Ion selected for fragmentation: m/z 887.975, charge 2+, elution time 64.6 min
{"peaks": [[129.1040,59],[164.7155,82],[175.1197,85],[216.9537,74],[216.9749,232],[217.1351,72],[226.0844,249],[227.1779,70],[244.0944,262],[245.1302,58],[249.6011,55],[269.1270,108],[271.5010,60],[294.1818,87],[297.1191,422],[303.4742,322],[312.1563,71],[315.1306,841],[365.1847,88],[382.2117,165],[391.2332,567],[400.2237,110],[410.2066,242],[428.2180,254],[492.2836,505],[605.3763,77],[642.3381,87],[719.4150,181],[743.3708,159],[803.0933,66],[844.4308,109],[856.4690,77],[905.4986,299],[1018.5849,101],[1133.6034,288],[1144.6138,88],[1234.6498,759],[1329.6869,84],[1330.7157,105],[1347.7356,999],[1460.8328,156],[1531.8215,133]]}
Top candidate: ENAILTDIWNITPFK
Chance of being right: 0.99
Alternative assignments: n/a
Elemental formula: C83H127N19O24; Theoretical neutral mass: 1773.9301 Da; Source protein: LD10016p (Dmel\CG2004, Q9W3C3); Residues: 389-403; Species: Drosophila melanogaster
Ion assignments:
* 1347.7356 = y11
* 315.1306 = b3
* 1234.6498 = y10
* 391.2332 = y3
* 492.2836 = y4
* 297.1191 = b3-H2O
* 905.4986 = y7
* 1133.6034 = y9
* 244.0944 = b2
* 428.2180 = b4
* 226.0844 = b2-H2O
* 410.2066 = b4-H2O
* 719.4150 = y6
* 1460.8328 = y12
* 1531.8215 = y13
* 400.2237 = a4
* 1330.7157 = y11-NH3
* 1018.5849 = y8
* 642.3381 = b6
* 294.1818 = y2
* 605.3763 = y5
* 217.1351 = int PF-CO
* 227.1779 = int IL
* 129.1040 = y1-H2O
* 245.1302 = int PF

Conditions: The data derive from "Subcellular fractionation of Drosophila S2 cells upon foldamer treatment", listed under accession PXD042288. Sample: Drosophila melanogaster. Sample conditions: material: cultured cells; medium: Schneider's Drosophila medium; time: 48 h. The digesting enzyme was trypsin. Acquired on Q Exactive HF with HCD.